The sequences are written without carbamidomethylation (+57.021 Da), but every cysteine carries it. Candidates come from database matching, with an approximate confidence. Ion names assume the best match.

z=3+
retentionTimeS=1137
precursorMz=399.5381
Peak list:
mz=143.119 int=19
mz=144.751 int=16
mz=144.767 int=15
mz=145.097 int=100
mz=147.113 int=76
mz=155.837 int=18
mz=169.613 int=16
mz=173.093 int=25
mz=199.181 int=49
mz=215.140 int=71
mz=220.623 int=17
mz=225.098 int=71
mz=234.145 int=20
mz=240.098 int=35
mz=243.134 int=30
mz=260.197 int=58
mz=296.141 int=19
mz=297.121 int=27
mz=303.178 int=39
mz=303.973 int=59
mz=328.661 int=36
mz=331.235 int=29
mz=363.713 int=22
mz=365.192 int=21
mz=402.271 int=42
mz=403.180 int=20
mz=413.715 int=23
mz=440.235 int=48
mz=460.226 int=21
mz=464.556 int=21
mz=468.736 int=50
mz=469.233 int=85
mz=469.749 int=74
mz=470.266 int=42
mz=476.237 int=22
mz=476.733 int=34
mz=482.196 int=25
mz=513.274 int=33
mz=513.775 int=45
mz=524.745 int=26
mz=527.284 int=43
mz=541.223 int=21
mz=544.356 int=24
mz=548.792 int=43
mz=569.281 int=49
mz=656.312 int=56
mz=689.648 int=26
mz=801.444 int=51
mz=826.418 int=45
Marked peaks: y2 +QR = 303.178, y3 +H = 440.235, y3^2 = 220.623, y4 +E = 569.281, y5 +S = 656.312, y5^2 = 328.661, y7 +GL = 826.418, y7^2 = 413.715, b2 +LE = 243.134, y8-18^2 = 468.736, y8-17^2 = 469.233, a2 = 215.140
Plausible peptides:
- LEQGLSEHQR | 0.99
Modifications: none; Formula: C49H81N17O18; Calculated mass: 1195.5945 Da; Explained intensity: 30%; Bond coverage: 6 of 9; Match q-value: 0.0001; Order taken from the database: L1-E2, G4-L5, Q9-R10

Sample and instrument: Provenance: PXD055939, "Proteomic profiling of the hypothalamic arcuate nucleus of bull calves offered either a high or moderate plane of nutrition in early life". Derived from Bos taurus. Experimental condition: material: hypothalamic arcuate nucleus. Proteins were cut into peptides with trypsin. Fragmentation: HCD; instrument: Q Exactive HF.